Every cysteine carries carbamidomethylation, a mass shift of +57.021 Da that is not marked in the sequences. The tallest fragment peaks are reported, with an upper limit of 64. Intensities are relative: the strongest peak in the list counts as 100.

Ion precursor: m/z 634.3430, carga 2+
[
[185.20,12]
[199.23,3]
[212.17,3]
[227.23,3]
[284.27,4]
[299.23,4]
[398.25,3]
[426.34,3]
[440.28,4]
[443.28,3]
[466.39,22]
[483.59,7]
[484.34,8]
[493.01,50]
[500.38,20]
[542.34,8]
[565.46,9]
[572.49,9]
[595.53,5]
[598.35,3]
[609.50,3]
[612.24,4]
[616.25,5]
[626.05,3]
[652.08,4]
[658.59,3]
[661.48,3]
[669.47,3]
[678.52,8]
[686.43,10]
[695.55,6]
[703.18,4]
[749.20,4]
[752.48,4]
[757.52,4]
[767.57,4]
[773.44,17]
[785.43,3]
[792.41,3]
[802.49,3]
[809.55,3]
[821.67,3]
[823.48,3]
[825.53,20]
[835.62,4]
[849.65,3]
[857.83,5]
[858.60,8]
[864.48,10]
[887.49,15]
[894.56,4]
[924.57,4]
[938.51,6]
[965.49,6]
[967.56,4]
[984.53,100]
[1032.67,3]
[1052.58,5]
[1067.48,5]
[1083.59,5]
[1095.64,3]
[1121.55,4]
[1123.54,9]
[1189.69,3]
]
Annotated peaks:
y(4): 500.38
y(5) +W: 686.43
y(6) +S: 773.44
y(7) +N: 887.49
y(8) +P: 984.53
y(8)²⁺: 493.01
y(9) +V: 1083.59
y(9)²⁺: 542.34
b(2) +LA: 185.20
b(3) +V: 284.27
y(5)-NH3: 669.47
y(8)-NH3: 967.56
b(6)-NH3: 565.46
Match: LAVPNSWPVER (prob. 99%)
Modifications: none; Calculated monoisotopic mass: 1266.6721 Da; Mass error: -0.5 ppm; Share of listed intensity explained: 50%; Observed mass: 1266.671 Da; Residues the ladder does not order: L1-A2, P8-R11

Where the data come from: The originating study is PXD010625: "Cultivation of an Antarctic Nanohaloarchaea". Sample conditions: run type: fraction series; organism: Candidatus Nanohaloarchaeum antarcticus with Halorubrum lacusprofundi (enrichment co-culture); material: cells (whole cell protein extract); extract: SDS-PAGE gel slice, in-gel trypsin digest; fraction: gel slice below 52 kDa. Enzymatic digestion was performed using trypsin. The spectra were recorded on Orbitrap Fusion Lumos. Low-resolution MS/MS; allow 0.5 m/z on fragment masses.